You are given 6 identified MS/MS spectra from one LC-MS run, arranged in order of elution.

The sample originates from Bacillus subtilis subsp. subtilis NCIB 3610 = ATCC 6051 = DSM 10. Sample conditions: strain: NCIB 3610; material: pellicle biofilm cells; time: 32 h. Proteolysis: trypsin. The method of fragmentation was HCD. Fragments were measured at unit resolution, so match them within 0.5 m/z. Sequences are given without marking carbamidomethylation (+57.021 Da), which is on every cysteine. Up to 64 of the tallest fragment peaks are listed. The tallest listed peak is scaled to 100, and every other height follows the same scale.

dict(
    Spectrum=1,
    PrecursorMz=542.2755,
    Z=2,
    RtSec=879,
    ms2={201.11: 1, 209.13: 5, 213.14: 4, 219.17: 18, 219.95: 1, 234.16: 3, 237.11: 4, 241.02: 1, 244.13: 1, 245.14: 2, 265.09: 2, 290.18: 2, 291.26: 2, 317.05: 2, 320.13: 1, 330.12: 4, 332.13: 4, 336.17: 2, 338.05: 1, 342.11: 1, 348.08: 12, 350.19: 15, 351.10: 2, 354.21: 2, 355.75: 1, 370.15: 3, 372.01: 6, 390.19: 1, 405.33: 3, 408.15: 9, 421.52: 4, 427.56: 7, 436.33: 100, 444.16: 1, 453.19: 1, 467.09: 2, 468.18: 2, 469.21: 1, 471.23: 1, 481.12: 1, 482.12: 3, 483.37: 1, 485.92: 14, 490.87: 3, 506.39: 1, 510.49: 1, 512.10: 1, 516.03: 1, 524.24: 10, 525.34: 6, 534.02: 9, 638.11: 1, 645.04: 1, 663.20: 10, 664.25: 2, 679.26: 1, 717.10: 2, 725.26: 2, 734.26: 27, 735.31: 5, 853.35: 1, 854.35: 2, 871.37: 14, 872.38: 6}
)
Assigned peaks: 436.33 -> y8++ | 734.26 -> y7 | 350.19 -> b3 | 871.37 -> y8 | 485.92 -> y9++ | 663.20 -> y6 | 872.38 -> y8 isotope | 735.31 -> y7 isotope | 213.14 -> b2 | 234.16 -> y2 | 405.33 -> y4 | 351.10 -> b3 isotope | 291.26 -> y3 | 664.25 -> y6 isotope
Suggested sequence: LVHAEENGSK (secure, 99%)
Modifications: none

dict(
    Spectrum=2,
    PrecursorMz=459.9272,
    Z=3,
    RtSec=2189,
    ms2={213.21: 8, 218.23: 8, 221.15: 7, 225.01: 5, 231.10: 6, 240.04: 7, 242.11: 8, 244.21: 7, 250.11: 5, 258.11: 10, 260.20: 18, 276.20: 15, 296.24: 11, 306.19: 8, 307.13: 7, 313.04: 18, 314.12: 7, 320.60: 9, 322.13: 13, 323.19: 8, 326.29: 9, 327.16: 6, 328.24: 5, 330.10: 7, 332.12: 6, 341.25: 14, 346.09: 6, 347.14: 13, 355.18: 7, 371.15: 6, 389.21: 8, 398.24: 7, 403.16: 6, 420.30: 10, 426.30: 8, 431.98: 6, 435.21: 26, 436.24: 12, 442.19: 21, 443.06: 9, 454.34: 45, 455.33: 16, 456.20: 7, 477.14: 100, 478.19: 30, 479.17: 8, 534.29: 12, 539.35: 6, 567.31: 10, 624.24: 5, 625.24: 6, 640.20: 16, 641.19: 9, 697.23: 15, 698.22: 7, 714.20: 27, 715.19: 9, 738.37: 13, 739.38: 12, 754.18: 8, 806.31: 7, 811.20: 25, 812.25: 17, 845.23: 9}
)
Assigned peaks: 477.14 -> y4 | 478.19 -> y4 isotope | 811.20 -> y8 | 442.19 -> b9-H2O++ | 640.20 -> y5 | 697.23 -> y6 | 341.25 -> b3 or b7++ | 738.37 -> b8 | 567.31 -> b5 | 320.60 -> y5++ | 306.19 -> y2 | 754.18 -> y7 | 426.30 -> a4 | 242.11 -> b2 | 698.22 -> y6 isotope | 625.24 -> y12++ | 539.35 -> a5 | 403.16 -> y3-NH3
Suggested sequence: KLVLIGGGYGNMR (secure, 99%)
Modifications: none

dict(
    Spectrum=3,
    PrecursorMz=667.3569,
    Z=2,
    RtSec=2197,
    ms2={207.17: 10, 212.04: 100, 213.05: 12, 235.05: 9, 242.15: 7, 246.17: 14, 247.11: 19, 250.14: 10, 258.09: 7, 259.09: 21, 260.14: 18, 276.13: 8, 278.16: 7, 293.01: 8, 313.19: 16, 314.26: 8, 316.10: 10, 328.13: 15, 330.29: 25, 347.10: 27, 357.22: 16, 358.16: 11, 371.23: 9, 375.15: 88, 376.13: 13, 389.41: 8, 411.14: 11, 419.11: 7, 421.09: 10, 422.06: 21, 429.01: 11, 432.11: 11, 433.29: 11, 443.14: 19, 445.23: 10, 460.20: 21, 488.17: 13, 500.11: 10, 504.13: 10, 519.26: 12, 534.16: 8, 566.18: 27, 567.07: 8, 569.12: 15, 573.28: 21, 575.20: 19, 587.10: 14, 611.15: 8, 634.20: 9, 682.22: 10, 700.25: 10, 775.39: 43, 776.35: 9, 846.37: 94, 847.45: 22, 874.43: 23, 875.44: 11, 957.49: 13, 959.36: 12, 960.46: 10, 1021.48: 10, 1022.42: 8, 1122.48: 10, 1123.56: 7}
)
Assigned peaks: 775.39 -> y7 | 874.43 -> y8 | 460.20 -> b4 | 575.20 -> y5 | 443.14 -> b4-NH3 | 260.14 -> y2 | 313.19 -> b3 | 432.11 -> a4 | 875.44 -> y8 isotope | 504.13 -> y4 | 1021.48 -> y9 | 371.23 -> y3-H2O | 776.35 -> y7 isotope | 1022.42 -> y9 isotope | 242.15 -> y2-H2O
Suggested sequence: LAQM[Oxidation]VSLADEIK (secure, 99%)
Modifications: oxidation on M4

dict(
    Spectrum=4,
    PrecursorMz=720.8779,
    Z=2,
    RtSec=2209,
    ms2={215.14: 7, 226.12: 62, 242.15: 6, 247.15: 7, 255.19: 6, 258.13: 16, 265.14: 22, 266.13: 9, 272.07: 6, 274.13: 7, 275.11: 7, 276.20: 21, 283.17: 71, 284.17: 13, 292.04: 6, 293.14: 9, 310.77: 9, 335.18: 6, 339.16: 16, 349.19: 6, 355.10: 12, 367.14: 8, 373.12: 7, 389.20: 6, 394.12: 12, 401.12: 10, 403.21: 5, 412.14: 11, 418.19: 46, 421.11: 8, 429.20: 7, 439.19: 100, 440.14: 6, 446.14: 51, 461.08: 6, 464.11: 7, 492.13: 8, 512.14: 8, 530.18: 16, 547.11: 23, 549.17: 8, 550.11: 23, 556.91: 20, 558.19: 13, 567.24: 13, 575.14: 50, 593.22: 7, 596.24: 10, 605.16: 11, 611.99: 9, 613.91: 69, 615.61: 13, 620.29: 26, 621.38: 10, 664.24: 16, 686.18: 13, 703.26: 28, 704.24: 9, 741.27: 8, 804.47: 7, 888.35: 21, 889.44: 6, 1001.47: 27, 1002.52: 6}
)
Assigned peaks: 613.91 -> y10++ | 1001.47 -> y8 | 888.35 -> y7 | 355.10 -> y3 | 412.14 -> a4 | 741.27 -> y6 | 215.14 -> b2 | 1002.52 -> y8 isotope | 889.44 -> y7 isotope
Suggested sequence: TIPQLFEEQAHK (probable, 90%)
Modifications: none

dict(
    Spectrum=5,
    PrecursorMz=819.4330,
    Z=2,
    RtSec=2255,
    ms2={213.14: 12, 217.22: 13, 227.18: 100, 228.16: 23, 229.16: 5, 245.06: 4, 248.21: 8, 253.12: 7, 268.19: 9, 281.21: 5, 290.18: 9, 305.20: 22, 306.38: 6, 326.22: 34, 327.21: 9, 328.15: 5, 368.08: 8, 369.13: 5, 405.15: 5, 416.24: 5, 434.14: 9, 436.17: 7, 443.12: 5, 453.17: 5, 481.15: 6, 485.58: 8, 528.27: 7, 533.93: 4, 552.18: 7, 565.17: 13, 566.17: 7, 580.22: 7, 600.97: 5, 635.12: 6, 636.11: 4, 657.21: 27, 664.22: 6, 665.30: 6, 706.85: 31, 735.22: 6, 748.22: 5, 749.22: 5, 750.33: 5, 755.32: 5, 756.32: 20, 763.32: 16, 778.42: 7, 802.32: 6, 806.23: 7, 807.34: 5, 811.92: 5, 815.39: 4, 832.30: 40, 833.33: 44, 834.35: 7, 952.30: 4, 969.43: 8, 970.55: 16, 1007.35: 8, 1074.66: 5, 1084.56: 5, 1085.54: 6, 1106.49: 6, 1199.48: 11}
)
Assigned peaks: 227.18 -> b2 | 832.30 -> y8 | 326.22 -> b3 | 657.21 -> y12++ | 305.20 -> y3 | 763.32 -> y14++ | 565.17 -> y5 | 1199.48 -> y11 | 434.14 -> y4 | 969.43 -> y9 | 248.21 -> y2 | 778.42 -> a7 | 664.22 -> y6 | 1084.56 -> y10 | 416.24 -> y4-H2O | 815.39 -> y8-NH3
Suggested sequence: ILVIDDHPAVMEGTK (secure, 99%)
Modifications: none

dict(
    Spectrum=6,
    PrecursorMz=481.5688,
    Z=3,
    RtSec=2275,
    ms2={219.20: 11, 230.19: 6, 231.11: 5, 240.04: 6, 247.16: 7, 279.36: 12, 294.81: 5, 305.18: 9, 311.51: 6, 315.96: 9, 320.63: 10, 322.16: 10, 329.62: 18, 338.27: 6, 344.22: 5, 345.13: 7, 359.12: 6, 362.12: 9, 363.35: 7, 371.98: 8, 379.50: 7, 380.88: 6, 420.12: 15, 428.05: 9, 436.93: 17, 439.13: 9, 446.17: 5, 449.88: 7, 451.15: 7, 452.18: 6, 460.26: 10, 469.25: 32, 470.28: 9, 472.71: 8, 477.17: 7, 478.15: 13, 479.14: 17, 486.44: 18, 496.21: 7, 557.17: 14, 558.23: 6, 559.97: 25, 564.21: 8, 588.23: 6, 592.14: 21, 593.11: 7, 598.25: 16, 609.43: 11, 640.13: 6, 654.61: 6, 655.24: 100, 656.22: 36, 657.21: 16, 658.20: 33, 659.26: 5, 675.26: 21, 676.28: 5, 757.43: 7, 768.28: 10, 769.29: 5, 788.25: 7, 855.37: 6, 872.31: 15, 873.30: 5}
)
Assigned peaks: 655.24 -> y5 | 656.22 -> y5 isotope | 469.25 -> y3 | 675.26 -> b6 | 598.25 -> y4 | 768.28 -> y6 | 322.16 -> y2 | 460.26 -> b4 | 428.05 -> y7++ | 470.28 -> y3 isotope | 788.25 -> b7 | 345.13 -> b3 | 855.37 -> y7 | 230.19 -> b2 | 588.23 -> b5 | 338.27 -> b6++ | 676.28 -> b6 isotope | 769.29 -> y6 isotope
Suggested sequence: TKDDQSLGEFFR (secure, 99%)
Modifications: none